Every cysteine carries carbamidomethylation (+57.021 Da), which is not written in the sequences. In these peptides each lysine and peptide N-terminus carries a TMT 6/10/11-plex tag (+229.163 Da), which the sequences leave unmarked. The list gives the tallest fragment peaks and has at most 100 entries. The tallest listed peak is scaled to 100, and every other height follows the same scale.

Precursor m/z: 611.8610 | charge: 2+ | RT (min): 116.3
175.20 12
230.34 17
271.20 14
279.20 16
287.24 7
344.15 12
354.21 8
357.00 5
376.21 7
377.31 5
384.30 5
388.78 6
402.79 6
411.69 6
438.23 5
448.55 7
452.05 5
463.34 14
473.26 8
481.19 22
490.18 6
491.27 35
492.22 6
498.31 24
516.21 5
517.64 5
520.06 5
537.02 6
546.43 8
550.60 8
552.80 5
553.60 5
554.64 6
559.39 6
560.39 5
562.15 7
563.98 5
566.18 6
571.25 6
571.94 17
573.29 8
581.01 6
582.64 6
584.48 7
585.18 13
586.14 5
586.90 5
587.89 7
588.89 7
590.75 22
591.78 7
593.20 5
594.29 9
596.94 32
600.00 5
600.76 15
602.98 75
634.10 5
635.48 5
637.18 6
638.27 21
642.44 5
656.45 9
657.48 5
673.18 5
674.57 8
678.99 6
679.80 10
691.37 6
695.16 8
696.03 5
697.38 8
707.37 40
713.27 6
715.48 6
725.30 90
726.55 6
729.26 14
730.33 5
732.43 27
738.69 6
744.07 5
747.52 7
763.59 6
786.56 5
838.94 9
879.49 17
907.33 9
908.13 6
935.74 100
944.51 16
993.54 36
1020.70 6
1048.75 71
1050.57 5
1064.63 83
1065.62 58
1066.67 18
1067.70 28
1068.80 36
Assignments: y1 = 175.20; y4 = 498.31; y6 = 732.43; y7 = 879.49; b1 = 287.24; b2 = 344.15; b3 = 491.27; b4 = 638.27; b5 = 725.30; b8 = 1048.75; y2-NH3 = 271.20; y3-NH3 = 384.30; b3-H2O = 473.26; b5-H2O = 707.37; a3 = 463.34; a5 = 697.38; precursor-H2O 2+ = 602.98; b3 iso1 = 492.22
Peptide: GGFFSPILR (99%)
PTMs: only the fixed ones
Chemical formula: C56[13C]4H92N13[15N]O13
Monoisotopic mass: 1221.7073 Da
Error: +0.1 ppm
Explained intensity: 34%
Species: Paratrimastix pyriformis
Order not shown by the fragments: P6-L8

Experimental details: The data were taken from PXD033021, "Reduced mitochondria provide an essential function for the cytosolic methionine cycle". The sample was sourced from Paratrimastix pyriformis. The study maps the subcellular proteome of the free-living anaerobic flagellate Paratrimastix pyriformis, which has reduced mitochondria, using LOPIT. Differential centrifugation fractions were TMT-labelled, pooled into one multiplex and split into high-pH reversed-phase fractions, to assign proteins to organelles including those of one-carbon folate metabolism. The sample: material: cells; tmt channels: differential centrifugation subcellular fractions (LOPIT). Proteins were cut into peptides with trypsin. Spectra were recorded on Orbitrap Fusion using CID fragmentation. MS2 resolution: low (0.5 m/z tolerance).